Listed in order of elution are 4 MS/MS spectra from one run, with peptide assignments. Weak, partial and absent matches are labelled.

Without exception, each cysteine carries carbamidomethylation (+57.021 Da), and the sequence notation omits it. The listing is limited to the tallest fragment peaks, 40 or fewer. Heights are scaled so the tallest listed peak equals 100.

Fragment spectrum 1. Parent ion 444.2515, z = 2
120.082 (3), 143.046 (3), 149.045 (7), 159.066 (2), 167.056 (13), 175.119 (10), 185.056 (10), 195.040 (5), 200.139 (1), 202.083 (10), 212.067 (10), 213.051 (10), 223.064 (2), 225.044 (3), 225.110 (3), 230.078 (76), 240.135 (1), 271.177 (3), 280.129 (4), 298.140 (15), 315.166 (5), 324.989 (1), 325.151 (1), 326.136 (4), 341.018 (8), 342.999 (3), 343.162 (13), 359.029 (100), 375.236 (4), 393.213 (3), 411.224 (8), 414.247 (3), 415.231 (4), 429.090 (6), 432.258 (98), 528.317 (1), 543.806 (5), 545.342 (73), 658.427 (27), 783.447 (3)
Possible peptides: {"N(deam)NLLGSLR": "more likely than not", "NN(deam)LLGSLR": "less likely"}
Same sequence; the site is what is uncertain.
Source protein: Triacylglycerol hydrolase DDHD2 (DDHD2, O94830) | Protein positions: 588-595 | Species: Homo sapiens
Fragment ions for the leading candidate: y1+ 175.119, y3+ 375.236, y4+ 432.258, y5+ 545.342, y6+ 658.427, b2+ 230.078, b3+ 343.162, y2-NH3+ 271.177, y4-H2O+ 414.247, y4-NH3+ 415.231, y5-NH3+ 528.317, b2-H2O+ 212.067, b2-NH3+ 213.051, b3-H2O+ 325.151, b3-NH3+ 326.136, a2+ 202.083, a3+ 315.166

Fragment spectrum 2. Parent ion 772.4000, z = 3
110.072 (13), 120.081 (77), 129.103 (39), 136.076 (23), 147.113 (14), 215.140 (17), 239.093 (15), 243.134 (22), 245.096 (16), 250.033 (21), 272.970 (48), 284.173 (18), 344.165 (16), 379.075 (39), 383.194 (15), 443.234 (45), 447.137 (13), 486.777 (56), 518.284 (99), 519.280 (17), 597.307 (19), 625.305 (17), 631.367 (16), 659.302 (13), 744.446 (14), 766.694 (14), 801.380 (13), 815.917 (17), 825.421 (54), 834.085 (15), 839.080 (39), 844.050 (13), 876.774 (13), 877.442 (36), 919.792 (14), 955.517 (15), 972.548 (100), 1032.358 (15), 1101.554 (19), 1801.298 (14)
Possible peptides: {"IEPM(ox)VVPGVEFEPMLIPHHK": "highly likely"}
Source protein: Triacylglycerol hydrolase DDHD2 (DDHD2, O94830) | Protein positions: 547-566 | Species: Homo sapiens
Fragment ions: y1+ 147.113, y2+ 284.173, y4+ 518.284, y5+ 631.367, y6+ 744.446, y8+ 972.548, y8++ 486.777, y14++ 815.917, y19++ 1101.554, b2+ 243.134, y1-H2O+ 129.103, y8-NH3+ 955.517, a2+ 215.140, int PM(ox) 245.096, int PM(ox)V 344.165, int PGVE 383.194, int PM(ox)VV 443.234, int PM(ox)VVPG 597.307, int PGVEFE 659.302, immonium H 110.072, immonium F 120.081

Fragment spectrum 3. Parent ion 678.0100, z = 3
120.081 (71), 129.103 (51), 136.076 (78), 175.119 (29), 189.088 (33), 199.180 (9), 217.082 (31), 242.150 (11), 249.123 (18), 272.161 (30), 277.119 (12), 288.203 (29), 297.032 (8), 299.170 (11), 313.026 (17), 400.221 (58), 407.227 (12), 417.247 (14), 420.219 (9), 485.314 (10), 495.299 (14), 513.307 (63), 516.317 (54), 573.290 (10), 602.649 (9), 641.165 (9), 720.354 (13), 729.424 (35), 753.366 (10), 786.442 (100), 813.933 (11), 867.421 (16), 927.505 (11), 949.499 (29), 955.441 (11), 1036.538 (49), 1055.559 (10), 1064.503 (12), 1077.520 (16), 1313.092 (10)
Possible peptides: {"SELKDFFQSYGNVVELR picked at isotope +1": "highly likely"}
Source protein: Ras GTPase-activating protein-binding protein 1 (G3BP1, Q13283) | Protein positions: 354-370 | Species: Homo sapiens
Fragment ions: y1+ 175.119, y2+ 288.203, y3+ 417.247, y4+ 516.317, y6+ 729.424, y7+ 786.442, y8+ 949.499, y9+ 1036.538, b2+ 217.082, b5+ 573.290, b6+ 720.354, b7+ 867.421, y3-NH3+ 400.221, b9-H2O+ 1064.503, a2+ 189.088, immonium F 120.081, immonium Y 136.076

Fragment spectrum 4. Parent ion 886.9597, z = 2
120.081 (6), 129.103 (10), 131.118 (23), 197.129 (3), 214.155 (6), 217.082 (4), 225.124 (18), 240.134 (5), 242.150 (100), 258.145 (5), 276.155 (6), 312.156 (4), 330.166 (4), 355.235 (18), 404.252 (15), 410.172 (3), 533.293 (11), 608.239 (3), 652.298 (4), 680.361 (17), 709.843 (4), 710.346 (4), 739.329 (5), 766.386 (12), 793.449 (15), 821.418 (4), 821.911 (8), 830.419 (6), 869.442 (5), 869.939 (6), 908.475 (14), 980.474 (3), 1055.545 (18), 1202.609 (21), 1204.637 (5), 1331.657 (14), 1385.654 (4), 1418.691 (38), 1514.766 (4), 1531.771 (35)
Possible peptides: {"LQLSEFFDIFEKEK": "almost certain"}
Source protein: Triacylglycerol hydrolase DDHD2 (DDHD2, O94830) | Protein positions: 397-410 | Species: Homo sapiens
Fragment ions: y2+ 276.155, y3+ 404.252, y4+ 533.293, y5+ 680.361, y6+ 793.449, y7+ 908.475, y8+ 1055.545, y9+ 1202.609, y10+ 1331.657, y11+ 1418.691, y11++ 709.843, y12+ 1531.771, y12++ 766.386, y13++ 830.419, b2+ 242.150, b3+ 355.235, b8+ 980.474, y1-H2O+ 129.103, y2-H2O+ 258.145, y13-H2O++ 821.418, y13-NH3++ 821.911, b2-NH3+ 225.124, a2+ 214.155, int SE 217.082, int LSE-H2O 312.156, int LSE 330.166, int FFD 410.172, immonium F 120.081, y11++ isotope 710.346

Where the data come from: Sample organism: Homo sapiens. Cleaved with trypsin. MS/MS fragmentation: HCD.